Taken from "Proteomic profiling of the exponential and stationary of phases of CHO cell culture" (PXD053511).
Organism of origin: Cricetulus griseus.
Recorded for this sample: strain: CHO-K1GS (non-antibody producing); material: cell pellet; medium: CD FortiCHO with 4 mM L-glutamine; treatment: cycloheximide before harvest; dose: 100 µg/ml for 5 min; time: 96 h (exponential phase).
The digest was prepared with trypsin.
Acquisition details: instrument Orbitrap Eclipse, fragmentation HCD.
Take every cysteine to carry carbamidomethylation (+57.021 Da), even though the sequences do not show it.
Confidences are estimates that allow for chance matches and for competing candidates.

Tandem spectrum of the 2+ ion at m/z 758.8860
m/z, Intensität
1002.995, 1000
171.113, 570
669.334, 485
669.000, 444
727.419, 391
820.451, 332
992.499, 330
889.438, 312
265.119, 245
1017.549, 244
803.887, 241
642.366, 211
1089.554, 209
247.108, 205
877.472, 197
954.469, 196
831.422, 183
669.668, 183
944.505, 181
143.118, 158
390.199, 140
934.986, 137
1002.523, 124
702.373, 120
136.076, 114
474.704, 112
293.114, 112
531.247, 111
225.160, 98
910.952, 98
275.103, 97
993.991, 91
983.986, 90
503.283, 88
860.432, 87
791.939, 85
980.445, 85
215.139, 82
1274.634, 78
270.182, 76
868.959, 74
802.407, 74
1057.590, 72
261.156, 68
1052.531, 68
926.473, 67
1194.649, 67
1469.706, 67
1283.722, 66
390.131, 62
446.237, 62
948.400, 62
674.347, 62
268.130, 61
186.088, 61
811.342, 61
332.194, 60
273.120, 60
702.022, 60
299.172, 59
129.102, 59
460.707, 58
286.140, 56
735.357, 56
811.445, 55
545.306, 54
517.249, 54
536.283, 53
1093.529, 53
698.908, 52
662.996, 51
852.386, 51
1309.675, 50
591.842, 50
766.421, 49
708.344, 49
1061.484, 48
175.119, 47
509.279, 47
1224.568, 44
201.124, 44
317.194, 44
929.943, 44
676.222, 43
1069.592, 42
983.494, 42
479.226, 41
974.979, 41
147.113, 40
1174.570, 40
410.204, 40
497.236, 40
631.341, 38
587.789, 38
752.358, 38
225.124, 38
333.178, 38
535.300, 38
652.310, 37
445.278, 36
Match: ELGQSLSQEVEAAR [0.90]
Theoretical neutral mass: 1515.7529 Da; Precursor error: +3.0 ppm; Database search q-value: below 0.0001
Ions assigned:
m/z 175.119: y1
m/z 215.139: a2
m/z 225.124: b2-H2O
m/z 317.194: y3
m/z 410.204: b4-H2O
m/z 446.237: y4
m/z 497.236: b5-H2O
m/z 545.306: y5
m/z 674.347: y6
m/z 802.407: y7
m/z 889.438: y8
m/z 1002.523: y9
m/z 1089.554: y10
m/z 1274.634: y12
Probable second peptide in the scan: EYDDNGEGITLFRPSHLANK, 3+, precursor 759.37. Ions: y1 147.113, y2 261.156, b2 293.114, y3 332.194, y4 445.278, y7 766.421, y9 1069.592, y11 1283.722